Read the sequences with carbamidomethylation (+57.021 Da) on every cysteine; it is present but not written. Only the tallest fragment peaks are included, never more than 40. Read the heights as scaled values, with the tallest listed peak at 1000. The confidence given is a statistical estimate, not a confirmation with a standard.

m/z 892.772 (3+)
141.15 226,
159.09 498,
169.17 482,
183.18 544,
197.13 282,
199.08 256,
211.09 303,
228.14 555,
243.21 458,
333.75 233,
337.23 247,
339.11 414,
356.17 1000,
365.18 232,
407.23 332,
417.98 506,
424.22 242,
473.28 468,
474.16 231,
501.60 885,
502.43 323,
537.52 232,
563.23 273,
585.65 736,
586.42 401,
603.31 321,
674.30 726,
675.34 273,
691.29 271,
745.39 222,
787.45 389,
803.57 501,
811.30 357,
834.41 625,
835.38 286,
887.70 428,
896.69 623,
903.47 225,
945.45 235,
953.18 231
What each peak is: 473.28 -> y4 | 787.45 -> y8 | 803.57 -> y16^2 | 896.69 -> y17^2 | 953.18 -> y18^2 | 228.14 -> b2 | 356.17 -> b3 | 211.09 -> b2-NH3 | 339.11 -> b3-NH3 | 674.30 -> y7 or y14^2 | 945.45 -> y10 or b17^2 | 159.09 -> Imm-W
Potential peptides:
  LNQLESSLWEEASDEGTLGGSPTKK [90%]
Chemical formula: C114H182N30O44
Calculated mass: 2675.2926 Da
Explained intensity: 37%
Bond coverage: 7 of 24
Order taken from the database: L1-N2, L4-S7, E10-T17, L18-S21, P22-K25

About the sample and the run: Proteolysis was carried out with trypsin. Fragmented using HCD. Fragment m/z values are accurate only to about 0.5.